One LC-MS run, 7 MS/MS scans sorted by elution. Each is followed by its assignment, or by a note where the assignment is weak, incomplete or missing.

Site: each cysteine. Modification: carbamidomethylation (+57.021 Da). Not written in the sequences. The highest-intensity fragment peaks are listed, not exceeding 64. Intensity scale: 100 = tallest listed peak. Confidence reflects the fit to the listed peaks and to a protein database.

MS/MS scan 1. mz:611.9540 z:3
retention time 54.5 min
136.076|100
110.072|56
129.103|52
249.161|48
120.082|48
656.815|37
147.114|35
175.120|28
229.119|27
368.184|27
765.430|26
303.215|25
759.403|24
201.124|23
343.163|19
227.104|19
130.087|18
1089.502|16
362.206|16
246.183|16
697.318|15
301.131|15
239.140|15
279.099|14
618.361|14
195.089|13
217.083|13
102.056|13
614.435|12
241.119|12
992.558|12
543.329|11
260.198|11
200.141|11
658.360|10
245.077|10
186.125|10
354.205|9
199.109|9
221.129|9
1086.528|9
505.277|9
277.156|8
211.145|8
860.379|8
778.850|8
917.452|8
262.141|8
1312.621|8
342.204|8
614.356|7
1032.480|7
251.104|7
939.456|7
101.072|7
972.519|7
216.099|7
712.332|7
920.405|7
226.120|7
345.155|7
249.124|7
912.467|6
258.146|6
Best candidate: IYDEPEFNKGYDSQK as its M+1 isotope
Match probability: 0.99
Monoisotopic mass: 1831.8265 Da
Fragment annotation: 147.114 y1, 362.206 y3, 697.318 y6, 939.456 y8, 1086.528 y9, 1312.621 y11, 656.815 y11++, 778.850 y13++, 860.379 y14++, 277.156 b2, 129.103 y1-H2O, 130.087 y1-NH3, 258.146 y2-NH3, 712.332 y12-H2O++, 249.161 a2, 101.072 Q immonium, 102.056 E immonium, 120.082 F immonium, 136.076 Y immonium

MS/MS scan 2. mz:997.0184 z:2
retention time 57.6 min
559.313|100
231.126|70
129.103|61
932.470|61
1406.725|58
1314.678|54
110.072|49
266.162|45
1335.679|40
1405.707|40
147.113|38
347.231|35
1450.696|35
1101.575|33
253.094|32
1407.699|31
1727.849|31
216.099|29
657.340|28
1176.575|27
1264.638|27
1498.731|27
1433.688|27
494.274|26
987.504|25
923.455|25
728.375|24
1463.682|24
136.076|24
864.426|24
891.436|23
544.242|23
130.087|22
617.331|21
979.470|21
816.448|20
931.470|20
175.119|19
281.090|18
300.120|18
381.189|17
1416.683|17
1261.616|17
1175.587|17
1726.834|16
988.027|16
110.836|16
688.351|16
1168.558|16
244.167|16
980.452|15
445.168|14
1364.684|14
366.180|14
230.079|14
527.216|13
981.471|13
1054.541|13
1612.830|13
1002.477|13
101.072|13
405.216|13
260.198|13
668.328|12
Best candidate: KHDLYAYGLDKEPDSIK as its M+1 isotope
Match probability: 0.99
Monoisotopic mass: 1991.0000 Da
Fragment annotation: 147.113 y1, 260.198 y2, 347.231 y3, 559.313 y5, 688.351 y6, 816.448 y7, 931.470 y8, 1101.575 y10, 1264.638 y11, 1335.679 y12, 1498.731 y13, 1726.834 y15, 932.470 y16++, 266.162 b2, 381.189 b3, 494.274 b4, 657.340 b5, 728.375 b6, 891.436 b7, 1176.575 b10, 1433.688 b12, 923.455 b16++, 129.103 y1-H2O, 130.087 y1-NH3, 1416.683 b12-NH3, 1405.707 a12, 987.504 precursor-H2O++, 253.094 int. HD, 300.120 int. PDS, 366.180 int. HDL, 405.216 int. AYGL, 110.072 H immonium, 136.076 Y immonium, 1727.849 y15 isotope

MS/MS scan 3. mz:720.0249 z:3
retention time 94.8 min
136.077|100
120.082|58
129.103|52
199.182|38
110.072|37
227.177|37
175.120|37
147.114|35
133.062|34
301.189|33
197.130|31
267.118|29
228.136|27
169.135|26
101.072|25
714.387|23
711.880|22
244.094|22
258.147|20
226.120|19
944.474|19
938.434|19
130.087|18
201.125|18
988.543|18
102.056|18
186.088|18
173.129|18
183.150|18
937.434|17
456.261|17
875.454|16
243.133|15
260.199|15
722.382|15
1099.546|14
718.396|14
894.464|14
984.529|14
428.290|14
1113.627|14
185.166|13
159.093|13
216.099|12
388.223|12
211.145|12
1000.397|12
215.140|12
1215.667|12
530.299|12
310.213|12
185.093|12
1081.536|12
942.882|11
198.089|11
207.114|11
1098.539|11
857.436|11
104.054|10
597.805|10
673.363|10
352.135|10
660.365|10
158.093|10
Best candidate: DDGPNANKPPASVSFDGLDIK as its M+1 isotope
Match probability: 0.85
Lower-ranked matches: other (0.15)
Monoisotopic mass: 2156.0386 Da
Fragment annotation: 147.114 y1, 260.199 y2, 660.365 y6, 894.464 y8, 673.363 y13++, 129.103 y1-H2O, 130.087 y1-NH3, 120.082 F immonium

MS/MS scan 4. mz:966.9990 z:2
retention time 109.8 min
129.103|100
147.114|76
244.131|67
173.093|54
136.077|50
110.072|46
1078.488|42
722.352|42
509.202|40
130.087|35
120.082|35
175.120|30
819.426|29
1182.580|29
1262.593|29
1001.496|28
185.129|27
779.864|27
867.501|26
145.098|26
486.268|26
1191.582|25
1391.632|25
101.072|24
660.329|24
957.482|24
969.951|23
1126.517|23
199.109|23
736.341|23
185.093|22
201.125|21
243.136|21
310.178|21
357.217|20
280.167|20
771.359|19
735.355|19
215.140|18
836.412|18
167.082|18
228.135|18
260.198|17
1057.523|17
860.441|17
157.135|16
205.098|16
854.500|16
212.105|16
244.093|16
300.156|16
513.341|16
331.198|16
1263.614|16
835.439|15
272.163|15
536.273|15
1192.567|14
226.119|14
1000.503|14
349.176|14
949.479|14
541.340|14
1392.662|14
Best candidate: KLDALEALGGIDNICSDK as its M+1 isotope
Match probability: 0.99
Monoisotopic mass: 1930.9670 Da
Fragment annotation: 147.114 y1, 349.176 y3, 509.202 y4, 736.341 y6, 1078.488 y10, 1191.582 y11, 1262.593 y12, 1391.632 y13, 357.217 b3, 541.340 b5, 854.500 b8, 129.103 y1-H2O, 130.087 y1-NH3, 244.131 y2-H2O, 779.864 y15-NH3++, 513.341 a5, 957.482 precursor-H2O++, 228.135 int. LGG, 300.156 int. LDA

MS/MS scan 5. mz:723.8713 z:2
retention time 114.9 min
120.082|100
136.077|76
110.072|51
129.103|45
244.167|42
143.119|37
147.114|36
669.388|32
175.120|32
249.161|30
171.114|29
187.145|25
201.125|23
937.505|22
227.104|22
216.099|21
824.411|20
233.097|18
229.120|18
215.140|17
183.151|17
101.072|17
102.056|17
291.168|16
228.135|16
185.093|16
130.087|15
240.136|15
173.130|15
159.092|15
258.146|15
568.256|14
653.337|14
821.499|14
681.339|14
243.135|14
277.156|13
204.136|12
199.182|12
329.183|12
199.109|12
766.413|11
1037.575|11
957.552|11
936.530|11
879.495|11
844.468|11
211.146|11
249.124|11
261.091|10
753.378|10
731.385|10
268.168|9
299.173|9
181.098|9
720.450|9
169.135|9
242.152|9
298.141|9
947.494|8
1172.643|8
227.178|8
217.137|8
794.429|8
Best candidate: EMFTDTGVYILR as its M+2 isotope
Match probability: 0.80
Lower-ranked matches: other (0.20)
Fragment annotation: 175.120 y1, 720.450 y6, 821.499 y7, 936.530 y8, 1037.575 y9, 261.091 b2, 102.056 a1, 233.097 a2, 240.136 int. TGV-H2O, 258.146 int. TGV, 120.082 F immonium, 136.077 Y immonium

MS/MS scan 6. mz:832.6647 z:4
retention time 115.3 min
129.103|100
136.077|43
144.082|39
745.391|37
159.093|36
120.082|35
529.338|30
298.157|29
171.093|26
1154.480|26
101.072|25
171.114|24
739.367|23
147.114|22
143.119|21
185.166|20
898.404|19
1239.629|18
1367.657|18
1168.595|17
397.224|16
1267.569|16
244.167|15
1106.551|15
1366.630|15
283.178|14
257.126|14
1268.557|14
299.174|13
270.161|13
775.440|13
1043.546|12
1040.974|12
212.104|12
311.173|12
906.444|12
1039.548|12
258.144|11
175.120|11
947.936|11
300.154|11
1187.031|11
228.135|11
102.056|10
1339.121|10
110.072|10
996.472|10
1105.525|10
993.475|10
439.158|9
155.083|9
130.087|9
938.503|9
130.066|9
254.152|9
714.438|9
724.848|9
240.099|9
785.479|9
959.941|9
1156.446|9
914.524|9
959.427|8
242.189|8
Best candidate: VLKPGGVFGVYEWVMTDKYDETNEEHRK as its M+1 isotope
Match probability: 0.60
Lower-ranked matches: other (0.40)
Fragment annotation: 147.114 y1, 724.848 y11++, 898.404 y14++, 947.936 y15++, 1040.974 y16++, 1187.031 y18++, 129.103 y1-H2O, 130.087 y1-NH3, 185.166 a2, 212.104 int. PGG, 283.178 int. KPG, 311.173 int. PGGV, 102.056 E immonium, 110.072 H immonium, 120.082 F immonium, 136.077 Y immonium, 159.093 W immonium

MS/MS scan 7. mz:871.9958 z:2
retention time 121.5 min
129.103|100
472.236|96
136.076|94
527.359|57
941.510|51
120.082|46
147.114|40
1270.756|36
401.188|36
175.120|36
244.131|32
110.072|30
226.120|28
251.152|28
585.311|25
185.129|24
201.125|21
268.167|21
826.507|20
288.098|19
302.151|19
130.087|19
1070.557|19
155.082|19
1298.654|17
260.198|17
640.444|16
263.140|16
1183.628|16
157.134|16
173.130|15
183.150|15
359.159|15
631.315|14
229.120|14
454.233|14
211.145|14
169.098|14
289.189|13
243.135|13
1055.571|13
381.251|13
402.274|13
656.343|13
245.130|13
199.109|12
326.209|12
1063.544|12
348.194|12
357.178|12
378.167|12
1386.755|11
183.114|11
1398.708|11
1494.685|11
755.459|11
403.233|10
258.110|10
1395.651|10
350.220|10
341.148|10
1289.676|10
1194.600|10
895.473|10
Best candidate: IDKDPFTVADIPGIIK as its M+1 isotope
Match probability: 0.99
Monoisotopic mass: 1740.9662 Da
Fragment annotation: 147.114 y1, 260.198 y2, 527.359 y5, 640.444 y6, 826.507 y8, 1270.756 y12, 229.120 b2, 129.103 y1-H2O, 130.087 y1-NH3, 454.233 b4-H2O, 201.125 a2, 268.167 int. IPG, 348.194 int. FTV, 359.159 int. DKD, 381.251 int. IPGI, 631.315 int. PFTVAD, 120.082 F immonium

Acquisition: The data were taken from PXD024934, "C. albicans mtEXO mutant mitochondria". The sample under study is from Candida albicans. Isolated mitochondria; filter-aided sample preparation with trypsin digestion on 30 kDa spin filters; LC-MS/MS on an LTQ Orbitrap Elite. Recorded for this sample: material: isolated mitochondria; extract: FASP trypsin digest. The proteins had been digested by trypsin. Peptides were fragmented with HCD and the spectra were recorded on LTQ Orbitrap Elite.